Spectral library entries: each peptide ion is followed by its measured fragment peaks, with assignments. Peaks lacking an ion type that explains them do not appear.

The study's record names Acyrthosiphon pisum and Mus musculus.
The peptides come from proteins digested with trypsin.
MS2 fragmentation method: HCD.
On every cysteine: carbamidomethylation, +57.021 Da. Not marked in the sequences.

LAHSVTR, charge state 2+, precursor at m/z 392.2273
(110.071 999) "imm H"
(112.087 125) "imm R-17"
(157.133 106) "a2"
(158.092 108) "y1-17"
(175.119 416) "y1"
(291.161 307) "y5-18^2+"
(300.166 507) "y5^2+"
(322.187 84) "b3"
(335.685 102) "y6^2+"
(375.236 128) "y3"
(462.267 876) "y4"
(599.325 269) "y5"
(670.363 126) "y6"
Estimated confidence: fairly high, 95%

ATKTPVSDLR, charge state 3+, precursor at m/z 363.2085
(112.087 21) "imm R-17"
(145.097 73) "a2"
(158.092 63) "y1-17"
(173.092 49) "b2"
(175.119 240) "y1"
(199.108 25) "int. TP"
(203.066 21) "int. SD"
(212.139 29) "int. TK-18"
(230.150 102) "int. TK"
(241.142 23) "b5-18^2+"
(250.147 21) "b5^2+"
(271.176 84) "y2-17"
(283.176 22) "b3-18"
(288.203 999) "y2"
(301.187 63) "b3"
(331.197 44) "int. TKT"
(343.695 26) "y6^2+"
(384.224 89) "b4-18"
(402.234 181) "b4"
(403.230 82) "y3"
(473.235 21) "y4-17"
(481.277 54) "b5-18"
(490.262 383) "y4"
(499.287 77) "b5"
(589.330 57) "y5"
(686.383 211) "y6"
(769.419 25) "y7-18"
(787.430 75) "y7"
Estimated confidence: high, 99%

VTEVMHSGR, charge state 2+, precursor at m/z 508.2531
(110.071 999) "imm H"
(158.092 112) "y1-17"
(173.128 251) "a2"
(175.119 593) "y1"
(183.113 292) "b2-18"
(201.123 133) "b2"
(228.619 127) "y4^2+"
(312.155 118) "b3-18"
(319.172 149) "y3"
(456.232 349) "y4"
(587.272 494) "y5"
(686.339 403) "y6"
(815.383 402) "y7"
(916.431 189) "y8"
Estimated confidence: high, 99%

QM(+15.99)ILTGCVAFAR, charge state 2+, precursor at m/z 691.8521
(112.087 54) "imm R-17"
(120.081 185) "imm F"
(133.043 92) "imm C(cam)"
(158.092 73) "y1-17"
(175.119 418) "y1"
(212.103 58) "b2-64"
(246.156 52) "y2"
(258.091 149) "b2-18"
(259.075 433) "b2-17"
(276.101 199) "b2"
(325.187 42) "b3-64"
(371.175 67) "b3-18"
(372.159 171) "b3-17"
(393.225 67) "y3"
(464.261 89) "y4"
(563.329 68) "y5"
(682.838 99) "prec-18^2+"
(723.361 88) "y6"
(780.382 592) "y7"
(881.430 999) "y8"
(994.514 715) "y9"
(1107.598 543) "y10"
(1190.641 46) "y11-64"
Estimated confidence: high, 99%